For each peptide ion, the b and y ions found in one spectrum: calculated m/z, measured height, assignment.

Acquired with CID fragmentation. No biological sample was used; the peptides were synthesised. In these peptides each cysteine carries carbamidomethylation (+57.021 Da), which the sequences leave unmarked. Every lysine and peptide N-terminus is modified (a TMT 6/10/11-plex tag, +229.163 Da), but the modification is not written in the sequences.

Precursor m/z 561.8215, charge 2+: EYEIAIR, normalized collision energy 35
m/z 175.119 (25) [y1]
m/z 288.203 (3) [y2]
m/z 359.213 (26) [b1]
m/z 382.719 (3) [y6^2+]
m/z 472.324 (75) [y4]
m/z 522.276 (14) [b2]
m/z 601.367 (7) [y5]
m/z 651.319 (93) [b3]
m/z 764.403 (83) [b4]
m/z 835.440 (100) [b5]
m/z 948.524 (38) [b6]

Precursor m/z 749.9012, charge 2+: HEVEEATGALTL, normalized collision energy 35
m/z 233.150 (1) [y2]
m/z 346.234 (1) [y3]
m/z 462.735 (4) [b6^2+]
m/z 474.292 (1) [y5]
m/z 496.272 (1) [b2]
m/z 513.259 (4) [b7^2+]
m/z 541.769 (27) [b8^2+]
m/z 575.340 (3) [y6]
m/z 577.288 (100) [b9^2+]
m/z 595.340 (2) [b3]
m/z 633.830 (51) [b10^2+]
m/z 646.377 (1) [y7]
m/z 684.354 (70) [b11^2+]
m/z 724.383 (2) [b4]
m/z 853.425 (4) [b5]
m/z 924.462 (10) [b6]
m/z 1025.510 (6) [b7]
m/z 1082.532 (2) [b8]
m/z 1153.569 (13) [b9]
m/z 1266.653 (5) [b10]

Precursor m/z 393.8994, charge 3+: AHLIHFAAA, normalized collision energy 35
m/z 161.092 (8) [y2]
m/z 219.637 (2) [b2^2+]
m/z 276.179 (1) [b3^2+]
m/z 371.716 (4) [y7^2+]
m/z 379.198 (2) [y4]
m/z 401.250 (13) [b5^2+]
m/z 438.266 (4) [b2]
m/z 474.784 (22) [b6^2+]
m/z 510.303 (100) [b7^2+]
m/z 545.822 (45) [b8^2+]
m/z 629.341 (1) [y6]
m/z 664.434 (3) [b4]

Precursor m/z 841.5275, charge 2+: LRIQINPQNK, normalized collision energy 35
m/z 343.254 (2) [b1]
m/z 376.276 (19) [y1]
m/z 427.295 (1) [b5^2+]
m/z 484.316 (1) [b6^2+]
m/z 490.319 (19) [y2]
m/z 499.355 (20) [b2]
m/z 596.872 (4) [b8^2+]
m/z 612.439 (4) [b3]
m/z 618.377 (7) [y3]
m/z 653.893 (11) [b9^2+]
m/z 670.404 (12) [y9^2+]
m/z 715.430 (100) [y4]
m/z 740.498 (13) [b4]
m/z 829.473 (38) [y5]
m/z 853.582 (13) [b5]
m/z 942.557 (8) [y6]
m/z 967.625 (69) [b6]
m/z 1064.678 (2) [b7]
m/z 1070.616 (18) [y7]
m/z 1183.700 (16) [y8]
m/z 1192.736 (19) [b8]
m/z 1306.779 (26) [b9]
m/z 1339.801 (1) [y9]

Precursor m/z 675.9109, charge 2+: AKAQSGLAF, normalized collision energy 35
m/z 301.207 (1) [b1]
m/z 429.284 (8) [b4^2+]
m/z 472.800 (8) [b5^2+]
m/z 501.311 (32) [b6^2+]
m/z 557.853 (70) [b7^2+]
m/z 593.371 (100) [b8^2+]
m/z 658.465 (6) [b2]
m/z 729.502 (2) [b3]
m/z 857.561 (3) [b4]
m/z 1001.614 (2) [b6]
m/z 1050.615 (2) [y8]
m/z 1114.698 (2) [b7]

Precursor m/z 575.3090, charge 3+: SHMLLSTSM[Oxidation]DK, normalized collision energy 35
m/z 293.154 (17) [b3^2+]
m/z 319.673 (15) [y3^2+]
m/z 349.696 (81) [b4^2+]
m/z 363.189 (23) [y4^2+]
m/z 376.276 (55) [y1]
m/z 406.239 (85) [b5^2+]
m/z 413.713 (19) [y5^2+]
m/z 449.755 (36) [b6^2+]
m/z 454.261 (23) [b2]
m/z 457.229 (23) [y6^2+]
m/z 491.303 (100) [y2]
m/z 500.278 (11) [b7^2+]
m/z 513.771 (21) [y7^2+]
m/z 543.794 (28) [b8^2+]
m/z 585.302 (17) [b3]
m/z 617.312 (23) [b9^2+]
m/z 635.833 (4) [y9^2+]
m/z 638.338 (60) [y3]
m/z 674.826 (47) [b10^2+]
m/z 698.386 (34) [b4]
m/z 704.362 (2) [y10^2+]
m/z 725.370 (64) [y4]
m/z 811.470 (47) [b5]
m/z 826.418 (25) [y5]
m/z 898.502 (15) [b6]
m/z 913.450 (28) [y6]
m/z 999.549 (6) [b7]
m/z 1026.534 (4) [y7]

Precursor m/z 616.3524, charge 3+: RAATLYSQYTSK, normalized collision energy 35
m/z 264.676 (2) [b3^2+]
m/z 282.681 (2) [y3^2+]
m/z 315.200 (2) [b4^2+]
m/z 364.213 (2) [y4^2+]
m/z 371.742 (6) [b5^2+]
m/z 376.276 (19) [y1]
m/z 386.271 (1) [b1]
m/z 428.242 (1) [y5^2+]
m/z 453.274 (17) [b6^2+]
m/z 463.308 (54) [y2]
m/z 471.758 (1) [y6^2+]
m/z 496.790 (13) [b7^2+]
m/z 528.346 (4) [b3]
m/z 553.290 (6) [y7^2+]
m/z 560.819 (100) [b8^2+]
m/z 564.355 (80) [y3]
m/z 629.393 (6) [b4]
m/z 642.351 (60) [b9^2+]
m/z 692.875 (36) [b10^2+]
m/z 727.419 (59) [y4]
m/z 731.393 (1) [y11^2+]
m/z 736.391 (13) [b11^2+]
m/z 742.477 (8) [b5]
m/z 855.477 (6) [y5]
m/z 905.541 (14) [b6]
m/z 942.509 (7) [y6]
m/z 992.573 (7) [b7]
m/z 1105.573 (1) [y7]
m/z 1120.631 (10) [b8]
m/z 1283.695 (1) [b9]

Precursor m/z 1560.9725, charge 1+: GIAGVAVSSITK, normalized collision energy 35
m/z 471.313 (13) [b3]
m/z 477.323 (18) [y2]
m/z 528.334 (35) [b4]
m/z 590.407 (14) [y3]
m/z 627.403 (60) [b5]
m/z 677.440 (28) [y4]
m/z 698.440 (90) [b6]
m/z 764.472 (65) [y5]
m/z 797.508 (100) [b7]
m/z 863.540 (32) [y6]
m/z 884.540 (54) [b8]
m/z 934.577 (61) [y7]
m/z 971.572 (36) [b9]
m/z 1033.646 (10) [y8]
m/z 1084.656 (29) [b10]
m/z 1090.667 (53) [y9]
m/z 1161.704 (56) [y10]
m/z 1185.704 (69) [b11]
m/z 1274.788 (20) [y11]

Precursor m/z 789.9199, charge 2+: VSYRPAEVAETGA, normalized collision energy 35
m/z 248.124 (3) [y3]
m/z 329.239 (7) [b1]
m/z 416.271 (4) [b2]
m/z 452.266 (2) [b6^2+]
m/z 516.787 (22) [b7^2+]
m/z 547.272 (1) [y6]
m/z 566.322 (10) [b8^2+]
m/z 579.334 (4) [b3]
m/z 601.840 (24) [b9^2+]
m/z 666.361 (100) [b10^2+]
m/z 716.885 (52) [b11^2+]
m/z 735.435 (13) [b4]
m/z 745.396 (42) [b12^2+]
m/z 747.352 (1) [y8]
m/z 844.405 (5) [y9]
m/z 903.525 (2) [b6]
m/z 1000.506 (4) [y10]
m/z 1032.568 (7) [b7]
m/z 1131.636 (6) [b8]
m/z 1163.569 (4) [y11]
m/z 1202.673 (8) [b9]
m/z 1250.601 (18) [y12]
m/z 1331.716 (12) [b10]

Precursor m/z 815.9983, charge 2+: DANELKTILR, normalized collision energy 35
m/z 345.197 (8) [b1]
m/z 416.234 (2) [b2]
m/z 486.842 (5) [y6^2+]
m/z 502.335 (4) [y4]
m/z 530.277 (5) [b3]
m/z 551.363 (2) [y7^2+]
m/z 565.335 (3) [b6^2+]
m/z 608.385 (2) [y8^2+]
m/z 615.858 (9) [b7^2+]
m/z 643.903 (100) [y9^2+]
m/z 659.320 (14) [b4]
m/z 672.400 (14) [b8^2+]
m/z 728.942 (16) [b9^2+]
m/z 772.404 (5) [b5]
m/z 859.593 (4) [y5]
m/z 972.677 (13) [y6]
m/z 1101.719 (4) [y7]
m/z 1129.662 (6) [b6]
m/z 1215.762 (4) [y8]
m/z 1230.709 (1) [b7]
m/z 1286.799 (10) [y9]
m/z 1343.793 (2) [b8]
m/z 1456.878 (10) [b9]

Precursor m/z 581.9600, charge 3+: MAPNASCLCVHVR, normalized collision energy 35
m/z 175.119 (9) [y1]
m/z 255.661 (2) [y4^2+]
m/z 274.187 (16) [y2]
m/z 335.676 (14) [y5^2+]
m/z 361.211 (7) [b1]
m/z 392.218 (39) [y6^2+]
m/z 411.246 (41) [y3]
m/z 432.248 (39) [b2]
m/z 472.234 (34) [y7^2+]
m/z 510.315 (34) [y4]
m/z 515.750 (25) [y8^2+]
m/z 529.301 (30) [b3]
m/z 551.268 (45) [y9^2+]
m/z 608.290 (2) [y10^2+]
m/z 643.344 (57) [b4]
m/z 656.816 (16) [y11^2+]
m/z 670.345 (98) [y5]
m/z 692.335 (14) [y12^2+]
m/z 714.381 (36) [b5]
m/z 735.846 (34) [b11^2+]
m/z 783.429 (75) [y6]
m/z 785.380 (100) [b12^2+]
m/z 801.413 (30) [b6]
m/z 943.460 (34) [y7]
m/z 961.443 (18) [b7]
m/z 1030.492 (11) [y8]
m/z 1074.527 (5) [b8]
m/z 1101.529 (5) [y9]
m/z 1333.626 (5) [b10]